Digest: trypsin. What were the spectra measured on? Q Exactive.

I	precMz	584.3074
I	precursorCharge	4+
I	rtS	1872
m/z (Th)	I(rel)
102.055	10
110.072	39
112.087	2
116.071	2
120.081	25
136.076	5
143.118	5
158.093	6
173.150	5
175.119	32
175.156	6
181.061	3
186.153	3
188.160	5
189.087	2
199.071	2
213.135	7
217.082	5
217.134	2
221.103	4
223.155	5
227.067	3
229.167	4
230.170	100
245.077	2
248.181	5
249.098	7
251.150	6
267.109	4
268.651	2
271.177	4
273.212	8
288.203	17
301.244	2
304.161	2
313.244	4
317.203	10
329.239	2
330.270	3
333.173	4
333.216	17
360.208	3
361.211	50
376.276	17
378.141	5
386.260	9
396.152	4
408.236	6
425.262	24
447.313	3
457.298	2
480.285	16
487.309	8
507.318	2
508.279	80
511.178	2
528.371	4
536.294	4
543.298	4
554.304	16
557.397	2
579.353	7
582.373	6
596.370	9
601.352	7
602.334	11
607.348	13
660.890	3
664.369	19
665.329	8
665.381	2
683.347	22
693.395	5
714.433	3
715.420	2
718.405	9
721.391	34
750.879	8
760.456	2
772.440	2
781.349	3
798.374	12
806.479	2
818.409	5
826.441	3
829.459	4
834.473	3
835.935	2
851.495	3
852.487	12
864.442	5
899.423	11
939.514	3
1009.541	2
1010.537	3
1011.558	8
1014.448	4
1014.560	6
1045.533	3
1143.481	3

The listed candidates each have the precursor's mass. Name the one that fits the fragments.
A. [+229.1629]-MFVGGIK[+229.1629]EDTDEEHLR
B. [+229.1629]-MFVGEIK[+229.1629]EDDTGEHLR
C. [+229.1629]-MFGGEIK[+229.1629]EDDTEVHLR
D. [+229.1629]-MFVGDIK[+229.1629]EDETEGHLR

Answer: A
Totals of matched b and y ions: 22 for A, 11 for B, 7 for C and 10 for D.

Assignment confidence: 0.99
Identified fragments: immonium E at 102.055, immonium H at 110.072, immonium R-NH3 at 112.087, immonium F at 120.081, y1-NH3 at 158.093, y1 at 175.119, int(DT-CO) at 189.087, int(DT-H2O) at 199.071, y3 2+ at 213.135, int(DT) at 217.082, int(HL-CO) at 223.155, int(ED-H2O) at 227.067, whole tag at 230.170, int(ED) at 245.077, int(EH-H2O) at 249.098, int(HL) at 251.150, int(EH) at 267.109, y4-H2O 2+ at 268.651, y2-NH3 at 271.177, y2 at 288.203, y5-H2O 2+ at 333.173, a1 at 333.216, b1 at 361.211, int(EEH-H2O) at 378.141, int(EEH) at 396.152, y3-NH3 at 408.236, y3 at 425.262, a2 at 480.285, int(K[+229.1629]E) at 487.309, b2 at 508.279, int(DEEH) at 511.178, int(GIK[+229.1629]) at 528.371, y4-H2O at 536.294, y4 at 554.304, a3 at 579.353, b7 2+ at 596.370, int(K[+229.1629]ED) at 602.334, b3 at 607.348, b8 2+ at 660.890, b4 at 664.369, y5 at 683.347, a5 at 693.395, int(IK[+229.1629]ED) at 715.420, b9 2+ at 718.405, b5 at 721.391, y10 2+ at 750.879, y6-NH3 at 781.349, y6 at 798.374, a6 at 806.479, b11 2+ at 826.441, b6 at 834.473, y12 2+ at 835.935, y13 2+ at 864.442, y7 at 899.423, y8 at 1014.448